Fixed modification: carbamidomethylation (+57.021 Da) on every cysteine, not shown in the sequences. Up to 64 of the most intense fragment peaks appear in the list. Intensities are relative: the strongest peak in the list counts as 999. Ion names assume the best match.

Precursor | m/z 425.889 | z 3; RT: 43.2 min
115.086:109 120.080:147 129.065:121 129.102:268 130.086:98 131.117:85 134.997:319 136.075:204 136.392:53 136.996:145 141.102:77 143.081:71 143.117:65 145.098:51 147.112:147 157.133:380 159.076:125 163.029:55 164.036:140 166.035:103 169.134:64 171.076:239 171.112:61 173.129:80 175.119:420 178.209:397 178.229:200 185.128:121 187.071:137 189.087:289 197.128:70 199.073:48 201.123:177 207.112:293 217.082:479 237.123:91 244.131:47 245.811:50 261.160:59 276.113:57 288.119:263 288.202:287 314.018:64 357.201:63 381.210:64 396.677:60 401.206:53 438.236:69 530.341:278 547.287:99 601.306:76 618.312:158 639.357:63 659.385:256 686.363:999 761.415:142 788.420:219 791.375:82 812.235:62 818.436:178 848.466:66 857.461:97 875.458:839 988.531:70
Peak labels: {"175.119": "y_1 +R", "288.202": "y_2 +L", "530.341": "y_3 +K[GG]", "659.385": "y_4 +E", "788.420": "y_5 +E", "875.458": "y_6 +S", "438.236": "y_6²⁺", "988.531": "y_7 +I", "217.082": "b_2 +TD", "288.119": "b_3 +A", "401.206": "b_4 +I", "199.073": "b_2-H2O", "189.087": "a_2"}
Peptide candidates:
1) TDAISEEK[GG]LR - firm
Mods: a diglycine remnant of ubiquitin on K8; Molecular formula: C52H90N16O21; Monoisotopic mass: 1274.6466 Da; Explained intensity: 33%; Source protein: Small COPII coat GTPase SAR1A (SAR1A, Q9NR31); Residues: 139-148; Protein's organism: Homo sapiens; Measured neutral mass: 1274.645 Da; Stretches of unproven order: T1-D2

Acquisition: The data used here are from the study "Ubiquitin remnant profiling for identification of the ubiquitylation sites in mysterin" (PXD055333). The specimen is from Homo sapiens. The sample: strain: HEK293T; material: cells; genotype: mysterin RING finger and ATPase mutant (H4014N/K2426A/K2775A) overexpression; extract: K-ε-GG ubiquitin remnant peptide enrichment. The proteins underwent trypsin digestion. Spectra were acquired by HCD fragmentation; the instrument was Orbitrap Fusion Lumos.